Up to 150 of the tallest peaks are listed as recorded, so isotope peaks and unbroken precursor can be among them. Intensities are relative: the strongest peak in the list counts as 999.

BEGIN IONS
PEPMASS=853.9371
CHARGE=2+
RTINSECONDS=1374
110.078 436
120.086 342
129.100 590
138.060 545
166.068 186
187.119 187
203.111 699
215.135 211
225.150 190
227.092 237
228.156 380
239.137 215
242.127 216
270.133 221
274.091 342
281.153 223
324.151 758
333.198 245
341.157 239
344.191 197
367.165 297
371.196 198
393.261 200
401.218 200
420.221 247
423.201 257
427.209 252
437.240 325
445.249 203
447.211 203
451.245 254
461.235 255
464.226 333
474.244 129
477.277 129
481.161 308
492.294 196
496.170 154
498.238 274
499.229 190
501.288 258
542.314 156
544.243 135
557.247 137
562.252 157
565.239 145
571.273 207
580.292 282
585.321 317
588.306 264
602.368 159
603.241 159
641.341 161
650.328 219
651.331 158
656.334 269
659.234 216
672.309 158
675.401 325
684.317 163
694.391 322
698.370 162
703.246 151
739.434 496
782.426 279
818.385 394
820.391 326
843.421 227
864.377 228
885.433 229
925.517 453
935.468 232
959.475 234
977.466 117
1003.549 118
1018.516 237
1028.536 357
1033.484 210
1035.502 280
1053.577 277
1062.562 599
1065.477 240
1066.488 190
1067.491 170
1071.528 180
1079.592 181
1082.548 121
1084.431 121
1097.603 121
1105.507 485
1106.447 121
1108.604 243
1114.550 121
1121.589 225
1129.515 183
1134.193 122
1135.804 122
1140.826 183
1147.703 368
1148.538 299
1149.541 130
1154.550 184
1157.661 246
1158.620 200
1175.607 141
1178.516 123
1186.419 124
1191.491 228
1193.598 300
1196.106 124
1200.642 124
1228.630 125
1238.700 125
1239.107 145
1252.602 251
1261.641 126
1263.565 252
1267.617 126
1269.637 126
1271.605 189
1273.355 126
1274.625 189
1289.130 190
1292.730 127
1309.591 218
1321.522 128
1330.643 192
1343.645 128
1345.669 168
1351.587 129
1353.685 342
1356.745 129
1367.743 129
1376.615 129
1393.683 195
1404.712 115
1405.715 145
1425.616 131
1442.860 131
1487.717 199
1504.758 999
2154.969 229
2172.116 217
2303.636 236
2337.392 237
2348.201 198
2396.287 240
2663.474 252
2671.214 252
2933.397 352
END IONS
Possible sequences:
1. KLNVFHWHLVDDPS	probable
Mods: none
Chemical formula: C80H115N21O21
Monoisotopic mass: 1705.8576 Da
Precursor mass error: +1.2 ppm
Cleavages seen: 5 of 13
Precursor neutral mass: 1705.860 Da
Annotation: 544.243 = y9-18^2, 602.368 = b5, 739.434 = b6, 925.517 = b7, 1062.562 = b8, 1105.507 = y9, 1158.620 = b9-17, 1487.717 = b12-17, 1504.758 = b12

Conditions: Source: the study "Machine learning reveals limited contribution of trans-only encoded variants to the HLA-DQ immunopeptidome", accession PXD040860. The sample was taken from Homo sapiens. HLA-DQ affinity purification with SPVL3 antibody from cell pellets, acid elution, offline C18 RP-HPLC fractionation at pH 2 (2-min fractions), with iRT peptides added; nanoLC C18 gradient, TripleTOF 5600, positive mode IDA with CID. Recorded for this sample: run type: fraction series; strain: IHW09084; material: HLA-homozygous B lymphoblastoid cells; medium: RPMI with 15% fetal bovine serum and sodium pyruvate; extract: HLA-DQ-bound peptides (SPVL3 antibody affinity eluate); fraction: RP-HPLC fraction 23. Which protease was used? None; the peptides were measured undigested. Instrument = TripleTOF 5600.